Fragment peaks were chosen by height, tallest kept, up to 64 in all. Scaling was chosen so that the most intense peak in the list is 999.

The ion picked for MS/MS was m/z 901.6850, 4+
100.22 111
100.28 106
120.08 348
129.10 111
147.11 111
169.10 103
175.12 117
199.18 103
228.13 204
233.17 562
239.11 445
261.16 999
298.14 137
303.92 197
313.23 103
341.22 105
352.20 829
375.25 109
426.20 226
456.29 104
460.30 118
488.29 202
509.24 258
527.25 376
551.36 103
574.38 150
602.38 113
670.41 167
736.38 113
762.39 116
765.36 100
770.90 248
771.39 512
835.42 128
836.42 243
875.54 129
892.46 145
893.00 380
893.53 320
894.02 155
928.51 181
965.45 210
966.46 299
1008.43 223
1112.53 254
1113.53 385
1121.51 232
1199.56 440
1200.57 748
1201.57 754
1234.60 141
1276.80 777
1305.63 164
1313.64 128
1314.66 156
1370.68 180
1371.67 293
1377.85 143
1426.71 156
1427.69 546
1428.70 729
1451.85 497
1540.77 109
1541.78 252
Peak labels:
m/z 120.08: imm F
m/z 770.90: y13++
m/z 670.41: y6
m/z 762.39: y13-NH3++
m/z 129.10: y1-H2O
m/z 147.11: y1
m/z 1540.77: y13
Candidate sequences:
1. FSNRPFALDDLDDYEKHFTVMNYDPDVVLK | low
Apparently also in the isolation window: THLPLSLLPQSLLDQK/2 at m/z 902.02, with b2 239.11, b3 352.20, b8 875.54, y8 928.51, y13 1451.85

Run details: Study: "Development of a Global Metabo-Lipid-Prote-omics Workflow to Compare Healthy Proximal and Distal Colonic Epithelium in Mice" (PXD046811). The sample is from Mus musculus. Sample conditions: genotype: wild type; health: healthy. The peptides result from digestion with trypsin. Fragmentation: HCD; instrument: Q Exactive HF-X.